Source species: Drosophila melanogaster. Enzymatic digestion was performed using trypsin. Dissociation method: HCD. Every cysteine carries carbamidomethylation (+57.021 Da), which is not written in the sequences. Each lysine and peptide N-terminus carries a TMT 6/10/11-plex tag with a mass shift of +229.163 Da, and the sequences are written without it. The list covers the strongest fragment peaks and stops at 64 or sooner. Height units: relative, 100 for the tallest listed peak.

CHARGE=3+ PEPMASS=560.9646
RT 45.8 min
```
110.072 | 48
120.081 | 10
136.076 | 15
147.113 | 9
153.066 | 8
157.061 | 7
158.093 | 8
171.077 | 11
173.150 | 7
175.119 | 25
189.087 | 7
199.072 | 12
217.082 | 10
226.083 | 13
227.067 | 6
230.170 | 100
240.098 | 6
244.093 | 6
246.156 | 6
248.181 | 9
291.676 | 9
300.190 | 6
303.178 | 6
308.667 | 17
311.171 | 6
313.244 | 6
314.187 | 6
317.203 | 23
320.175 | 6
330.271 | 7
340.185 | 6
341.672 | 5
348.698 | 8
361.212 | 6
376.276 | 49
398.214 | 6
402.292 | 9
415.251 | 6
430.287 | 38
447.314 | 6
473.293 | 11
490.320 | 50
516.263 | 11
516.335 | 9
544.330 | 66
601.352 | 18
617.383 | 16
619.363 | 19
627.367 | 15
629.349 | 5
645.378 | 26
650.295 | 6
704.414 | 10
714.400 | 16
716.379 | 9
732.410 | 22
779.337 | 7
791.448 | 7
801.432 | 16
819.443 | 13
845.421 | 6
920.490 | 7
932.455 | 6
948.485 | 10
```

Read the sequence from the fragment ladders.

Precursor m/z 560.9646, charge 3+, neutral mass 1679.872 Da.

From a start of water plus a proton (19.018), the y ions read from the C-terminal end:
y1 376.276: +357.258 = K(+229.16)
y2 490.320: +114.044 = N
y3 619.363: +129.043 = E
From the last y ion to the whole peptide (MH+): 1061.52 = an unread stretch

b ladder as read from the N-terminus, with a proton (1.007) as the base:
b1 317.203: +316.196 = S with the terminal +229.16
b2 430.287: +113.084 = L/I
b3 544.330: +114.043 = N
b4 645.378: +101.048 = T
b5 732.410: +87.032 = S
b6 819.443: +87.033 = S
b7 948.485: +129.042 = E

Across the two ladders, b 948.485 to the complement of y 619.363: 114.04 = N

So the match is SLNTSSENENK, and its mass works out to 1679.873 Da. These steps cannot tell L from I.

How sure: 99%
Peak assignments: 171.077 int TS-H2O, 189.087 int TS, 199.072 int SE-H2O, 217.082 int SE, 226.083 int EN-H2O, 230.170 cleaved tag, 244.093 int EN, 317.203 b1, 376.276 y1, 402.292 a2, 430.287 b2, 473.293 y2-NH3, 490.320 y2, 516.335 a3, 544.330 b3, 601.352 y3-H2O, 617.383 a4, 619.363 y3, 627.367 b4-H2O, 645.378 b4, 704.414 a5, 714.400 b5-H2O, 716.379 y4-NH3, 732.410 b5, 791.448 a6, 801.432 b6-H2O, 819.443 b6, 845.421 y5-NH3, 920.490 a7, 932.455 y6-NH3, 948.485 b7